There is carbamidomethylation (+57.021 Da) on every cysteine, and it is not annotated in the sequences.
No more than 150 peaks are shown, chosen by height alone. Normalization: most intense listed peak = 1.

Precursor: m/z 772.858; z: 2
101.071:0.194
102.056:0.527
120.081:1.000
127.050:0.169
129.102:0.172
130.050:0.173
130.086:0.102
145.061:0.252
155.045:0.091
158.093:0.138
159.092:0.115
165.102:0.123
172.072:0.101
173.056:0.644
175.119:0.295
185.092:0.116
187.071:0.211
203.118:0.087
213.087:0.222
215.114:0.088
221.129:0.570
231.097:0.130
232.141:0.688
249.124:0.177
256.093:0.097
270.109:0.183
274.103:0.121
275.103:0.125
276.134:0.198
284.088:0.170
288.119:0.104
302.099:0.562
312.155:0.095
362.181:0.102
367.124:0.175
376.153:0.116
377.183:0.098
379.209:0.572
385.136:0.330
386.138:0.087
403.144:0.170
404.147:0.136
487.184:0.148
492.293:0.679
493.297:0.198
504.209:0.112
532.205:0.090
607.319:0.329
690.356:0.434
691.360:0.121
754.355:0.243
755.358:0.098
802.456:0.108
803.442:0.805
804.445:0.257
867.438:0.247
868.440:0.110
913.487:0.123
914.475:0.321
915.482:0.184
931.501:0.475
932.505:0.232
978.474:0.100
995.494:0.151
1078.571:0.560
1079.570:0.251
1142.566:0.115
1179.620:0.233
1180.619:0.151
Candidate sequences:
* DGETFQLM[Oxidation]N[Deamidated]LFGR (99%)
Intensity explained: 84%
Backbone bonds with an ion: 11 of 12
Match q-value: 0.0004
Neutral mass: 1543.701 Da
Stretches of unproven order: D1-G2
Explained peaks: 101.07: immonium Q | 102.06: immonium E | 120.08: immonium F | 145.06: a2 | 155.05: b2-H2O | 158.09: y1-NH3 | 173.06: b2 | 175.12: y1 | 187.07: GE internal | 213.09: ET-H2O internal | 215.11: y2-NH3 | 221.13: TF-CO internal | 231.10: ET internal | 232.14: y2 | 249.12: TF internal | 270.11: GET-H2O internal | 274.10: a3 | 276.13: FQ internal | 284.09: b3-H2O | 288.12: GET internal | 302.10: b3 | 362.18: y3-NH3 | 376.15: LM[Oxidation]N[Deamidated] internal | 377.18: TFQ internal | 379.21: y3 | 385.14: b4-H2O | 386.14: b4-H2O 13C | 403.14: b4 | 492.29: y4 | 493.30: y4 13C | 504.21: QLM[Oxidation]N[Deamidated] internal | 532.21: b5-H2O | 607.32: y5 | 690.36: y6-CH4SO | 691.36: y6-CH4SO 13C | 754.36: y6 | 755.36: y6 13C | 803.44: y7-CH4SO | 804.45: y7-CH4SO 13C | 867.44: y7 | 868.44: y7 13C | 931.50: y8-CH4SO | 932.51: y8-CH4SO 13C | 978.47: y8-NH3 | 995.49: y8 | 1078.57: y9-CH4SO | 1079.57: y9-CH4SO 13C | 1142.57: y9 | 1179.62: y10-CH4SO | 1180.62: y10-CH4SO 13C

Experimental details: Origin (species): Rattus norvegicus. Conditions of this sample: method: nanoLC-MS/MS, data-dependent acquisition, label-free. Digested with trypsin.